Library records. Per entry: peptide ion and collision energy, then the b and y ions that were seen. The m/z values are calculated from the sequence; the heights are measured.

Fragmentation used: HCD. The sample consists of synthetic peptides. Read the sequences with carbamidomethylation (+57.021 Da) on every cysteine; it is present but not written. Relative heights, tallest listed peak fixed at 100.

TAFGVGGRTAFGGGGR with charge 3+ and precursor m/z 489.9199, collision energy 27
173.09 16 b(2)
320.16 2 b(3)
377.18 2 b(4)
403.20 3 y(5)
468.24 4 y(10)²⁺
496.75 45 y(11)²⁺
546.29 17 y(12)²⁺
550.27 2 y(6)
574.80 72 y(13)²⁺
648.33 100 y(14)²⁺
683.85 8 y(15)²⁺

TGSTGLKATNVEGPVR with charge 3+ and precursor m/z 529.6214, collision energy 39
159.08 39 b(2)
175.12 26 y(1)
186.12 8 y(3)²⁺
246.11 11 b(3)
274.19 4 y(2)
371.24 13 y(3)
428.26 100 y(4)
517.26 3 b(6)
535.80 11 y(10)²⁺
557.30 74 y(5)
592.34 1 y(11)²⁺
620.85 3 y(12)²⁺
645.36 1 b(7)
656.37 19 y(6)
671.38 4 y(13)²⁺
714.89 4 y(14)²⁺
716.39 5 b(8)
743.40 4 y(15)²⁺
770.42 15 y(7)
817.44 6 b(9)
871.46 25 y(8)
931.48 9 b(10)
942.50 40 y(9)
1070.60 12 y(10)
1240.70 2 y(12)

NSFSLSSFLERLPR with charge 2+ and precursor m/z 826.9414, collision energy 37
175.12 57 y(1)
202.08 100 b(2)
272.17 68 y(2)
349.15 81 b(3)
385.26 47 y(3)
436.18 38 b(4)
465.78 8 y(7)²⁺
509.30 13 y(8)²⁺
541.36 57 y(4)
549.27 4 b(5)
552.81 15 y(9)²⁺
609.35 15 y(10)²⁺
652.87 26 y(11)²⁺
670.40 6 y(5)
726.40 43 y(12)²⁺
769.92 28 y(13)²⁺
783.48 9 y(6)
930.55 11 y(7)
1017.58 23 y(8)
1104.62 40 y(9)
1217.70 17 y(10)
1268.63 25 b(11)
1304.73 21 y(11)
1381.71 9 b(12)
1451.80 4 y(12)

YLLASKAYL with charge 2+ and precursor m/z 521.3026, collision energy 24
132.10 6 y(1)
277.15 66 b(2)
295.17 3 y(2)
383.23 8 y(7)²⁺
390.24 12 b(3)
439.77 3 y(8)²⁺
455.76 3 b(8)²⁺
461.28 3 b(4)
494.30 3 y(4)
581.33 17 y(5)
652.37 38 y(6)
747.44 8 b(7)
765.45 100 y(7)
878.53 7 y(8)
910.50 8 b(8)

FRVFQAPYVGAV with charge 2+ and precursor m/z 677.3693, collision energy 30
118.09 41 y(1)
189.12 32 y(2)
246.14 23 y(3)
304.18 7 b(2)
345.21 19 y(4)
375.21 17 b(6)²⁺
403.25 6 b(3)
423.73 47 b(7)²⁺
505.27 21 b(8)²⁺
550.31 7 b(4)
554.80 14 b(9)²⁺
583.31 34 b(10)²⁺
605.33 22 y(6)
618.83 5 b(11)²⁺
676.37 6 y(7)
678.37 27 b(5)
749.41 93 b(6)
846.46 2 b(7)
1009.53 100 b(8)
1108.59 63 b(9)
1165.62 42 b(10)
1236.65 17 b(11)

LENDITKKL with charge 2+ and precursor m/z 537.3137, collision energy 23
132.10 15 y(1)
243.13 80 b(2)
260.20 29 y(2)
357.18 10 b(3)
388.29 11 y(3)
416.25 63 y(7)²⁺
471.77 80 b(8)²⁺
472.20 24 b(4)
480.77 100 y(8)²⁺
489.34 22 y(4)
585.29 12 b(5)
602.42 20 y(5)
686.34 9 b(6)
717.45 18 y(6)
814.43 15 b(7)
831.49 98 y(7)
942.53 9 b(8)
960.54 24 y(8)

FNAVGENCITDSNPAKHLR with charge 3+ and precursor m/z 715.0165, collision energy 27
175.12 3 y(1)
262.12 35 b(2)
288.20 1 y(2)
333.16 33 b(3)
361.23 1 y(6)²⁺
425.26 6 y(3)
432.22 3 b(4)
461.76 2 y(8)²⁺
519.28 2 y(9)²⁺
553.36 1 y(4)
569.80 3 y(10)²⁺
626.34 2 y(11)²⁺
706.36 6 y(12)²⁺
721.45 8 y(6)
763.38 10 y(13)²⁺
827.90 9 y(14)²⁺
835.49 2 y(7)
856.41 100 y(15)²⁺
905.95 36 y(16)²⁺
922.52 6 y(8)
941.47 38 y(17)²⁺
998.49 7 y(18)²⁺
1037.55 4 y(9)
1138.60 9 y(10)
1251.68 2 y(11)

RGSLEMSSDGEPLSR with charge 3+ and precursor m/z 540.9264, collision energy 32
175.12 5 y(1)
236.65 31 y(4)²⁺
262.15 7 y(2)
272.15 2 b(5)²⁺
301.16 2 b(3)
337.67 1 b(6)²⁺
375.24 8 y(3)
381.18 4 b(7)²⁺
414.25 15 b(4)
472.29 100 y(4)
543.29 76 b(5)
601.33 5 y(5)
658.35 38 y(6)
674.33 40 b(6)
761.36 16 b(7)
773.38 22 y(7)
848.39 6 b(8)
860.41 19 y(8)
947.44 11 y(9)
963.42 9 b(9)
1020.44 12 b(10)
1078.48 1 y(10)
1149.48 7 b(11)

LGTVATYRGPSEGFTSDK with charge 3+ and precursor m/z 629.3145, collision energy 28
147.11 3 y(1)
171.11 7 b(2)
262.14 1 y(2)
272.16 10 b(3)
349.17 2 y(3)
371.23 1 b(4)
450.22 2 y(4)
590.78 2 y(11)²⁺
654.31 3 y(6)
672.31 9 y(12)²⁺
722.84 33 y(13)²⁺
758.36 100 y(14)²⁺
807.89 31 y(15)²⁺
858.42 16 y(16)²⁺
886.93 37 y(17)²⁺
1024.46 2 y(10)